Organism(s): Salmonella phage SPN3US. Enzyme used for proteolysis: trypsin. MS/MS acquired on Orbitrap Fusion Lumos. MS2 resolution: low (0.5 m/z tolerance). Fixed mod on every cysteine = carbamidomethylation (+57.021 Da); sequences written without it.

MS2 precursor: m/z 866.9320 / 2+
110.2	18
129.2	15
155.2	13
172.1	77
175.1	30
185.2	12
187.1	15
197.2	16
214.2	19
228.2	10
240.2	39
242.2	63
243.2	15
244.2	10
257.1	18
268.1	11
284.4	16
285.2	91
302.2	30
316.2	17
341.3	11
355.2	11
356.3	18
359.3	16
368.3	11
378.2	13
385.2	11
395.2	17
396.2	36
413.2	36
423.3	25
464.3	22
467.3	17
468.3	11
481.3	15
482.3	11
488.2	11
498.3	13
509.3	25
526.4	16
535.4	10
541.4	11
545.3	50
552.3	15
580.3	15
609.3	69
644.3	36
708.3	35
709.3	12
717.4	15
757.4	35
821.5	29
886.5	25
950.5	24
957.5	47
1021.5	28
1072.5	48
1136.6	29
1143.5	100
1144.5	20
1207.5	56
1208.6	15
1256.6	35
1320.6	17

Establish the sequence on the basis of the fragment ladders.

The 2+ precursor ion, m/z 866.9320, has neutral mass 1731.849 Da.

In the y series, reading runs from the C-terminus and begins at water plus a proton (19.018):
y1 175.1: +156.1 = R
y3 423.3: +248.2 = a gap that may be F + T, or M(+15.99) + T (this step gives no order)
y4 552.3: +129.0 = E
y5 609.3: +57.0 = G
y6 708.3: +99.0 = V
y7 821.5: +113.2 = L/I
y8 950.5: +129.0 = E
y9 1021.5: +71.0 = A
y10 1136.6: +115.1 = D
y11 1207.5: +70.9 = A
y12 1320.6: +113.1 = L/I
What is left from the last y ion to MH+: 412.3 = an unresolved gap

b ions in order from the N-terminus, measured from a proton (1.007):
b2 172.1: +171.1 = a gap that may be G + N (this step gives no order)
b3 285.2: +113.1 = L/I
b4 413.2: +128.0 = K/Q
b5 526.4: +113.2 = L/I

Reading, N- to C-terminus: <gap 171.1>L(K/Q)LADAELVGE<gap 248.2>R (unresolved stretches are given as masses). Any L could be I.

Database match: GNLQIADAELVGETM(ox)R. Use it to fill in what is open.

GN weighs 171.064, for the gap of 171.1.
TM(ox) weighs 248.083, for the gap of 248.2.
Its calculated mass is 1731.846 Da, and the precursor gives 1731.849.

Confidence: firm, 99%
Peak annotations:
175.1 → y1 +R
423.3 → y3 +TM(ox)
552.3 → y4 +E
609.3 → y5 +G
708.3 → y6 +V
821.5 → y7 +L
950.5 → y8 +E
1021.5 → y9 +A
1136.6 → y10 +D
1207.5 → y11 +A
1320.6 → y12 +I
172.1 → b2 +GN
285.2 → b3 +L
413.2 → b4 +Q
526.4 → b5 +I
155.2 → b2-NH3
268.1 → b3-NH3
395.2 → b4-H2O
396.2 → b4-NH3
509.3 → b5-NH3
580.3 → b6-NH3
257.1 → a3
385.2 → a4
498.3 → a5
709.3 → y6 isotope
1208.6 → y11 isotope